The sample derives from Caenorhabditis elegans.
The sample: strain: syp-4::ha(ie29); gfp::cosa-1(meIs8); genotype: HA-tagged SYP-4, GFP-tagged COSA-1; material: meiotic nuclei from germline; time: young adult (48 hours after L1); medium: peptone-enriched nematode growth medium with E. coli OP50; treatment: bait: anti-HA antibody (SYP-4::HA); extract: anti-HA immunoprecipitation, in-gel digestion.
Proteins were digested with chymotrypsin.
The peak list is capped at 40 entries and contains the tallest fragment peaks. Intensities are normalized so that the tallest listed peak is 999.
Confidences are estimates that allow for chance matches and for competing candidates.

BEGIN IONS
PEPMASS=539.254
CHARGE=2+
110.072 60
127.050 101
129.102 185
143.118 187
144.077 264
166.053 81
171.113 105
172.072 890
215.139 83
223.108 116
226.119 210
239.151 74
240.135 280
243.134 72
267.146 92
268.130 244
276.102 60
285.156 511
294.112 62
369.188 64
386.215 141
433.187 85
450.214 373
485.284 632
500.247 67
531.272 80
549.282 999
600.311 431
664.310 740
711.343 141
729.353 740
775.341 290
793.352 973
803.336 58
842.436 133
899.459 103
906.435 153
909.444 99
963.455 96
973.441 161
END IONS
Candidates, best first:
- NGLEDVRQM[Oxidation] (0.99)
Molecular formula: C42H72N14O17S
Bonds covered: 8 of 8
Source protein: Mitochondrial ornithine transporter 1 (CELE_T10F2.2, Q10050)
Position in protein: 109-117
Taxon: Caenorhabditis elegans
Measured neutral mass: 1076.493 Da
Peptide ends: one end was not made by the enzyme
Assignments:
ion	m/z
internal GL-28	143.118
a2	144.077
y1	166.053
internal GL	171.113
b2	172.072
internal LE-28	215.139
internal LE	243.134
b3-18	267.146
b3-17	268.130
y2-18	276.102
b3	285.156
y2	294.112
y3-64	386.215
y3-17	433.187
y3	450.214
y4-64	485.284
internal EDVR	500.247
y4-18	531.272
y4	549.282
y5-64	600.311
y5	664.310
y6-64	729.353
y6-18	775.341
y6	793.352
y7-64	842.436
y8-64	899.459
y7	906.435
y8	963.455